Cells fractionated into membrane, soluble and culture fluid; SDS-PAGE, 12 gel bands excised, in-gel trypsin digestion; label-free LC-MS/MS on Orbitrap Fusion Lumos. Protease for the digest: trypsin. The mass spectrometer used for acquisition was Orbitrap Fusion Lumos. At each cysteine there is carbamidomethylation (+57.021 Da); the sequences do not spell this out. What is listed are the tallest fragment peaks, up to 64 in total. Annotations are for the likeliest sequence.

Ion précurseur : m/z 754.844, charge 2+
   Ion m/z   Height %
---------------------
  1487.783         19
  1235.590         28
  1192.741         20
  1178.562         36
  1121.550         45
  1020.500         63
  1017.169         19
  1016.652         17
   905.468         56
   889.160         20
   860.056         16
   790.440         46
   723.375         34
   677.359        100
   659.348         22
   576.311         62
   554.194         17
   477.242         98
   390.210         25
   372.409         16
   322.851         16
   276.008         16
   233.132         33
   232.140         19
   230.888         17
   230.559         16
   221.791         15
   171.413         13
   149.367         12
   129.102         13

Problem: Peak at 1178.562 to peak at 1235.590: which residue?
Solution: The gap equals 57.028 and corresponds to glycine (G), which has a residue mass of 57.021.

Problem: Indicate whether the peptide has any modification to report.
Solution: None to report.

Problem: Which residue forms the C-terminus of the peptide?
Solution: The residue is arginine (R).

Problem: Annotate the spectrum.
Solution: y2 (232.140), y4 (390.210), y5 (477.242), y6 (576.311), y7 (677.359), y8 (790.440), y9 (905.468), y10 (1020.500), y11 (1121.550), y12 (1178.562), y13 (1235.590), y7-18 (659.348)

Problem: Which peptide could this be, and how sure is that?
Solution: {"ASDGGTDDLTVSGTGR": "99%"}

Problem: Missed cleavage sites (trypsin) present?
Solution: The peptide contains none.

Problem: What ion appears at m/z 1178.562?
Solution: For m/z 1178.562, the assignment is y12: the last 12 residues (GTDDLTVSGTGR), charge 1+.

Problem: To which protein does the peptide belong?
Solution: Candidate beta-1,3-glucanase Glycoside hydrolase family 16 (Fjoh_4177, A5FC91), residues 1179 to 1194.